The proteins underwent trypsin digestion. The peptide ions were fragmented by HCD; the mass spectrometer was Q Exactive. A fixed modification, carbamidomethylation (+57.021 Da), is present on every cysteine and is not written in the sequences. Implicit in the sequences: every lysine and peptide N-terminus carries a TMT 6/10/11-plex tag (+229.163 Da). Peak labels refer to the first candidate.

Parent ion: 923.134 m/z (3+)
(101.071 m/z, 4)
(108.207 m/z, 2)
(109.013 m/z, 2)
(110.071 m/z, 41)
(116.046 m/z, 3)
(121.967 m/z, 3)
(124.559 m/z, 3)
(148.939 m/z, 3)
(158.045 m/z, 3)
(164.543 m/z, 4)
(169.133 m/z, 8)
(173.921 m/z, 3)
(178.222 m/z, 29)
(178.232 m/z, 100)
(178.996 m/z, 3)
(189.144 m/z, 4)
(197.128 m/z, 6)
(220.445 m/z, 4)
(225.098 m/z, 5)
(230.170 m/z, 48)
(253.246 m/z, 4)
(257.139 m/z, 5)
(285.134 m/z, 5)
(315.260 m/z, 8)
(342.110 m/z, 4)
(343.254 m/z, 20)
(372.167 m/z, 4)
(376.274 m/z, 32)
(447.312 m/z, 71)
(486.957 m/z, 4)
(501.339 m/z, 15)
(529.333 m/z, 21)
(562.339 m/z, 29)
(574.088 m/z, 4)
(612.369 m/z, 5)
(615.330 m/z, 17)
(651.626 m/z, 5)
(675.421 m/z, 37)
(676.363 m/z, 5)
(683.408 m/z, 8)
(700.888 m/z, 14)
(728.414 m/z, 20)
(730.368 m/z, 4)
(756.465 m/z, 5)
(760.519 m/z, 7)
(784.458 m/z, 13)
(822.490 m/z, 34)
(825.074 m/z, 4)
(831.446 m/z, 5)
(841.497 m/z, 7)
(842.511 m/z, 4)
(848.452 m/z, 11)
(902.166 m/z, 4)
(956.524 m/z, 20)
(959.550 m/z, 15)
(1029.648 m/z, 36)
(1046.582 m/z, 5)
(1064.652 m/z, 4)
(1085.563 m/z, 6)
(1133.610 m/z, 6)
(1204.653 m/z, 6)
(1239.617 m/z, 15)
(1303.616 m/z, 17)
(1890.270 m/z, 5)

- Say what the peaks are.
  376.274: y1
447.312: y2
562.339: y3
675.421: y4
822.490: y5
959.550: y6
1046.582: y7
1133.610: y8
1204.653: y9
700.888: y11++
343.254: b1
529.333: b2
676.363: b3
848.452: b5
612.369: b3-CH4SO
683.408: b4-CH4SO
784.458: b5-CH4SO
1303.616: b9-CH4SO
315.260: a1
501.339: a2
169.133: PV-CO internal
197.128: PV internal
225.098: SH internal
257.139: HF-CO internal
285.134: HF internal
372.167: SHF internal
101.071: immonium Q
110.071: immonium H
230.170: intact tag

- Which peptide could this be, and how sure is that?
  LWM[+15.9949]ATM[+15.9949]QEDPVASSHFIDAK, probability 99%

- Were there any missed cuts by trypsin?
  Zero.

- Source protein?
  Glutathione S-transferase omega-1 (Gsto1, Q9Z339), residues 201 to 220.

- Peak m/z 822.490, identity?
  Identity of m/z 822.490: y5 - the last 5 residues (FIDAK), charge 1+.